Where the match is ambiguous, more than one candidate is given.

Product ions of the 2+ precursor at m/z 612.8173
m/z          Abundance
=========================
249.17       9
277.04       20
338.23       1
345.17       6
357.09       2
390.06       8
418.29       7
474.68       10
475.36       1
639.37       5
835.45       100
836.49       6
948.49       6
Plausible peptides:
* YLIPVN(deam)GEYR - more likely than not, 80%
Measured neutral mass: 1223.620 Da
Matched peaks:
* 338.23 = y2
* 639.37 = y5
* 835.45 = y7
* 418.29 = y7^2
* 948.49 = y8
* 474.68 = y8^2
* 277.04 = b2
* 249.17 = a2
* 836.49 = y7 isotope

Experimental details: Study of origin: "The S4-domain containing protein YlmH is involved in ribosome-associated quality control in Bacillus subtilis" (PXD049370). Derived from Bacillus subtilis subsp. subtilis str. 168. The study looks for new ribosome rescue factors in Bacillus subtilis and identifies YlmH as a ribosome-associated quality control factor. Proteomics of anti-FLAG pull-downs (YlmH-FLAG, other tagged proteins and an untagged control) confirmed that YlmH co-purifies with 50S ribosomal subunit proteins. Cleavage enzyme: trypsin. Spectra were acquired on Q Exactive Plus. Fragment m/z values are accurate only to about 0.5.